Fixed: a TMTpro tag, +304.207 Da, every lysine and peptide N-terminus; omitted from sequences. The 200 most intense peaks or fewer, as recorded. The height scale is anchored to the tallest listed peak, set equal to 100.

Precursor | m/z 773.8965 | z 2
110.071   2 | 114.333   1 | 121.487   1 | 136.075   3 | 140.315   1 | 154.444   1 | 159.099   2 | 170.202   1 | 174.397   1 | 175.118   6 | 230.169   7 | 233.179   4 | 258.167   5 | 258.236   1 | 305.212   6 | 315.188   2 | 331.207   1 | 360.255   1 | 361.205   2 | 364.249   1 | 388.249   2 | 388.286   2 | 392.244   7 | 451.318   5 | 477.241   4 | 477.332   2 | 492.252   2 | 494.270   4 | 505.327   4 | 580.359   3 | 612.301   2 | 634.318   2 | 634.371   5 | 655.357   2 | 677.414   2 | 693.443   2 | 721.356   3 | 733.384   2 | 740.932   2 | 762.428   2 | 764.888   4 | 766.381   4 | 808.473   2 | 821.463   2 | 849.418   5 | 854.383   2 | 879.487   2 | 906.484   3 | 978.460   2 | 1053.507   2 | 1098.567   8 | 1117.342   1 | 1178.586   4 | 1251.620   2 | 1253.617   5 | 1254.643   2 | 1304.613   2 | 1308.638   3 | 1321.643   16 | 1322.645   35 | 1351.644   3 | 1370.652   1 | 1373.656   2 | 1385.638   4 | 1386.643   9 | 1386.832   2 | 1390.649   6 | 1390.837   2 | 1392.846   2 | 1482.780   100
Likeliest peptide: SIEQSGM[+15.9949]YGVR
Confidence in the match: good
Chemical formula: C59[13C]7H108N16[15N]2O22S
Theoretical neutral mass: 1545.7782 Da
Backbone bonds with an ion: 8 of 10
From protein: Protein CEBPZOS (Cebpzos, Q8BTE5)
Location: 58-68
Observed mass: 1545.778 Da
Assignments:
- b(1), 392.244
- y(1), 175.118
- cleaved tag, 305.212
- y(8)-64, 849.418
- b(3), 634.371
- y(4)-17, 477.241
- y(4), 494.270
- b(2), 505.327
- prec-18^2, 764.888
- b(6), 906.484
- imm. Y, 136.075
- y(7)-64, 721.356
- a(2), 477.332
- b(4), 762.428
- y(9)-64, 978.460
- b(7), 1053.507
- a(1), 364.249
- y(3), 331.207

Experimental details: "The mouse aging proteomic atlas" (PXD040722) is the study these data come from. Sample organism: Mus musculus. Peptides were generated by digestion with trypsin. Acquired on Orbitrap Fusion Lumos.